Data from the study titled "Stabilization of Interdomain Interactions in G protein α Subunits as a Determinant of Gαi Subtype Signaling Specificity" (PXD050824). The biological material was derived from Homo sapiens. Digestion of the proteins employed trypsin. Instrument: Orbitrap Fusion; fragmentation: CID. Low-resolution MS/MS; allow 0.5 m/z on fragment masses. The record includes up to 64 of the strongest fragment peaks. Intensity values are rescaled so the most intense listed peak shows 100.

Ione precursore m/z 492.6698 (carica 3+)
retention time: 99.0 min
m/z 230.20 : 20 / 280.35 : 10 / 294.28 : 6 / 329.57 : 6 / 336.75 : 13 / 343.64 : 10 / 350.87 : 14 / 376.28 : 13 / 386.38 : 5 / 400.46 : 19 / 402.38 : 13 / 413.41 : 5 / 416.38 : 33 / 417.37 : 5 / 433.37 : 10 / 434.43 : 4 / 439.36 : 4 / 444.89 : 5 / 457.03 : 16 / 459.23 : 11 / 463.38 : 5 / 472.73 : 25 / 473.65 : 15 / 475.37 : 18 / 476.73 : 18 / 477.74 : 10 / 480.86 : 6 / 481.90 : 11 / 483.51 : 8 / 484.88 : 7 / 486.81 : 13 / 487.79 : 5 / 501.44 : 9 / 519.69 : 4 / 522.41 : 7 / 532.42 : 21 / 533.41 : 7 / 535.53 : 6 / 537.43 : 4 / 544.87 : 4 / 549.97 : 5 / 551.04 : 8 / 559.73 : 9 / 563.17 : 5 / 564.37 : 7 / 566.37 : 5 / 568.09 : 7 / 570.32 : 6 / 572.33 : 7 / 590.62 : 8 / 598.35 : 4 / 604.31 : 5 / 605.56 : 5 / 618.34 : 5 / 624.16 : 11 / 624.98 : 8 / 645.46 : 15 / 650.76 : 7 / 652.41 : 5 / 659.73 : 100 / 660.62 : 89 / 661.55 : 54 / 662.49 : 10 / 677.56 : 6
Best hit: [TMT6plex]-K[TMT6plex]LMLGVK[TMT6plex]
ID confidence: 0.99
Modified residues: a TMT 6/10/11-plex tag on the N-terminus, a TMT 6/10/11-plex tag on K1 and a TMT 6/10/11-plex tag on K7
Calculated mass: 1474.9878 Da
Error: -0.1 ppm
Explained intensity: 21%
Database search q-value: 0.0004
Protein match: Caskin-2 (CASKIN2, Q8WXE0)
Position in protein: 611-617
Taxon: Homo sapiens
Order not fixed by the main ion series: K1-L2
Annotation: b(2)++ 350.87, y(1) 376.28, b(3)++ 416.38, b(4)++ 472.73, y(2) 475.37, precursor-H2O+++ 486.81, b(5)++ 501.44, y(3) 532.42, y(3) iso1 533.41, b(6)++ 551.04, y(4) 645.46